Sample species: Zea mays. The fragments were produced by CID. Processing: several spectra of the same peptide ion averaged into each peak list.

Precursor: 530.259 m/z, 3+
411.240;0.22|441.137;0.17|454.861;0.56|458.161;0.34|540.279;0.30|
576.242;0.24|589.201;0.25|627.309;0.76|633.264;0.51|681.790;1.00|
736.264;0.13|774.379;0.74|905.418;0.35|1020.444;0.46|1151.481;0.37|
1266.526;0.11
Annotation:
y(3)+ 411.24
y(4)+ 540.28
y(5)+ 627.31
y(6)+ 774.38
y(7)+ 905.42
y(8)+ 1020.44
y(9)+ 1151.48
y(9)++ 576.24
y(10)++ 633.26
y(11)++ 681.79
y(11)+++ 454.86
PNMD internal 458.16
PNMDM internal 589.20
PNMDMF internal 736.26
ID: LLPNMDMFSEHVR (99%)
Modified residues: none; Calculated mass: 1587.7538 Da; Order taken from the database: H11-R13